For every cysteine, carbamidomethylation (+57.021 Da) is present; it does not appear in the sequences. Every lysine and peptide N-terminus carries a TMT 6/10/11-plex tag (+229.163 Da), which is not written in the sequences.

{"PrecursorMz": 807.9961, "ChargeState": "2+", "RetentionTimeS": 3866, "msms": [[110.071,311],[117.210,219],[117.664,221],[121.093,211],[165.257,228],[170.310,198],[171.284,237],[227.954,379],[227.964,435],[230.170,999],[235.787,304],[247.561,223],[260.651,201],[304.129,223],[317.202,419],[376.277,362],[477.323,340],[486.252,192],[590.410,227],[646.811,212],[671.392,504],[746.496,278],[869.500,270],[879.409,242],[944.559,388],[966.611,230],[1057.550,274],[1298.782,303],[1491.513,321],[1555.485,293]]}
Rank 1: SPQVVEGVLTK [near certain]
Molecular formula: C67[13C]8H129N15[15N]2O21
Monoisotopic mass: 1613.9758 Da
Precursor error: +1.1 ppm
Explained intensity: 35%
Bond coverage: 5 of 10
Measured neutral mass: 1613.978 Da
Order taken from the database: P2-E6, G7-V8
What each peak is: 376.277 y1 +K; 477.323 y2 +T; 590.410 y3 +L; 746.496 y5 +GV; 1298.782 y10; 317.202 b1 +S; 869.500 b6; 230.170 whole tag

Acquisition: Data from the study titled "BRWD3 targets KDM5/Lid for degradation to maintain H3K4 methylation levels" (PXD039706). Sample species: Drosophila melanogaster. Experimental condition: material: embryos; time: 18-24 h after egg laying; extract: anti-HA immunoprecipitation; mixed conditions: BRWD3-HA IP and Oregon-R control IP, 3 replicates each. Digest: trypsin. Setup: Orbitrap Fusion, HCD.